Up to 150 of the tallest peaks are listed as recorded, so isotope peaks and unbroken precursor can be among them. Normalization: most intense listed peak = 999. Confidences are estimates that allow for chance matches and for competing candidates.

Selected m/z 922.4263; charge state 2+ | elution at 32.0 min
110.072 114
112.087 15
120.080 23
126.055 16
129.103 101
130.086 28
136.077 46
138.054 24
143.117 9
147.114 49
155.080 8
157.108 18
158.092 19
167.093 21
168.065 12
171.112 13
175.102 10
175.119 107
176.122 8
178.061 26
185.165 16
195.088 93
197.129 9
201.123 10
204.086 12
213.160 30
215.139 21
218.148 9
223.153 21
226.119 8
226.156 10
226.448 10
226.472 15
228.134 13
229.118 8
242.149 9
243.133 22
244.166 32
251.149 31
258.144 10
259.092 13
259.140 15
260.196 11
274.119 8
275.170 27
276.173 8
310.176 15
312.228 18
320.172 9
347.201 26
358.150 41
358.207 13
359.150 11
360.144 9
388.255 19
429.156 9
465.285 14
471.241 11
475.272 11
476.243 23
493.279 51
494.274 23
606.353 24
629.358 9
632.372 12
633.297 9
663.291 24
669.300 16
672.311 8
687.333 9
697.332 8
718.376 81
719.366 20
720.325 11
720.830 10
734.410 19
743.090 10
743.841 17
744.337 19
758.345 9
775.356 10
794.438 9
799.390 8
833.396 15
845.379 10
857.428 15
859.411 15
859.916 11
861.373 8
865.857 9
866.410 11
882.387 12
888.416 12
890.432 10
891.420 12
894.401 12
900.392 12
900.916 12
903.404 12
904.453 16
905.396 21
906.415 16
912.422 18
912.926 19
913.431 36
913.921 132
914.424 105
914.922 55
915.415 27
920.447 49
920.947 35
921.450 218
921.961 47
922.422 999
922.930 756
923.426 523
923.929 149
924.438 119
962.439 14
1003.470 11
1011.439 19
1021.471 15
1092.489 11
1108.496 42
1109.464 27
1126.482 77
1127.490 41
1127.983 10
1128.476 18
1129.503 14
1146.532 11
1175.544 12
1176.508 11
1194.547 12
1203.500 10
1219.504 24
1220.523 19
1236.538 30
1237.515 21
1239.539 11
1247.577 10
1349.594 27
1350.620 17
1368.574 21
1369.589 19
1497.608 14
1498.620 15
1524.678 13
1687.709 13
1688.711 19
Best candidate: RYYGENVEDIEEATR (very high, 99%)
Modified residues: none | Calculated mass: 1842.8384 Da | Matched intensity: 58% | Precursor neutral mass: 1842.838 Da | Residues the ladder does not order: Y3-E5, N6-V7, A13-T14
Peak labels: y1 +R at 175.119; y3 +AT at 347.201; y4 +E at 476.243; y6 +IE at 718.376; y7 +D at 833.396; y8 +E at 962.439; y10 +NV at 1175.544; y13 +YGE at 1524.678; y14 +Y at 1687.709; b2 +RY at 320.172; b5 +YGE at 669.300; b8 +NVE at 1011.439; b9 +D at 1126.482; b10 +I at 1239.539; b11 +E at 1368.574; y1-H2O at 157.108; y1-NH3 at 158.092; y2-NH3 at 259.140; y12-H2O++ at 672.311; b9-NH3 at 1109.464; b11-H2O at 1350.620; precursor-H2O++ at 913.431; precursor-NH3++ at 913.921; precursor++ at 922.422; immonium R-NH3 at 112.087; immonium Y at 136.077; y1 isotope at 176.122; precursor-NH3++ isotope at 914.424; precursor-NH3++ 2nd isotope at 914.922; precursor++ isotope at 922.930; precursor++ 2nd isotope at 923.426; precursor++ 3rd isotope at 923.929; b9 isotope at 1127.490; b11 isotope at 1369.589; y14 isotope at 1688.711

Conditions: The peptides come from proteins digested with trypsin. MS2 fragmentation method: HCD.